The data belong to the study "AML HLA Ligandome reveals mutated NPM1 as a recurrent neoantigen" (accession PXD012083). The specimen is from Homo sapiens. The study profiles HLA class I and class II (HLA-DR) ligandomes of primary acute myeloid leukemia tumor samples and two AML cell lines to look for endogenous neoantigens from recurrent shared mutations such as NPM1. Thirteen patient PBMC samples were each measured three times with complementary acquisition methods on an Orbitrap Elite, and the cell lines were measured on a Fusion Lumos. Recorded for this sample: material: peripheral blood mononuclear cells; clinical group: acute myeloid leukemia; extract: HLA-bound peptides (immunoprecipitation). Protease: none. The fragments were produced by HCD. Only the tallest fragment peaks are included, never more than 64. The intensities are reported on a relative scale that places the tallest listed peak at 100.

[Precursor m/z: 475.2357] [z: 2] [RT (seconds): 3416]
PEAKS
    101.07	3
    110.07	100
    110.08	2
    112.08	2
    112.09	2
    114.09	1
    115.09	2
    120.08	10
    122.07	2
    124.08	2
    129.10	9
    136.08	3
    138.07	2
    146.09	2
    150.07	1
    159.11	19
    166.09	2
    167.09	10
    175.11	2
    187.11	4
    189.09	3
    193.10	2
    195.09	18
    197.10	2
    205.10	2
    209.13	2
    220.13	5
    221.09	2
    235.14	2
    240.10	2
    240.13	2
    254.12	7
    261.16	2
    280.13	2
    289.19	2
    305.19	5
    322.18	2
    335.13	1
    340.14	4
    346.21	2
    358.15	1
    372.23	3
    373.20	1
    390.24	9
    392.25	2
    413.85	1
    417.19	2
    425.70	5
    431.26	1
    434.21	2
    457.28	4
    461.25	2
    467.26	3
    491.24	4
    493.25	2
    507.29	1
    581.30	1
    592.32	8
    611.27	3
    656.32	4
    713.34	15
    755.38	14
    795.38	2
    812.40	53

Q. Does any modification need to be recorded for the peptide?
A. No.

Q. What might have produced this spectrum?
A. HGYGGRFGV - confident, 99%

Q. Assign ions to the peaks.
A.
m/z 175.11: y2
m/z 322.18: y3
m/z 592.32: y6
m/z 755.38: y7
m/z 812.40: y8
m/z 195.09: b2
m/z 358.15: b3
m/z 461.25: y4-NH3
m/z 795.38: y8-NH3
m/z 340.14: b3-H2O
m/z 611.27: b6-NH3
m/z 167.09: a2
m/z 193.10: int. GY-CO
m/z 205.10: int. FG
m/z 221.09: int. GY
m/z 335.13: int. GYGG
m/z 434.21: int. YGGR
m/z 110.07: Imm-H
m/z 112.09: Imm-R-NH3
m/z 120.08: Imm-F
m/z 136.08: Imm-Y

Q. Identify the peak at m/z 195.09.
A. The peak at m/z 195.09 is b2: the first 2 residues (HG), charge 1+.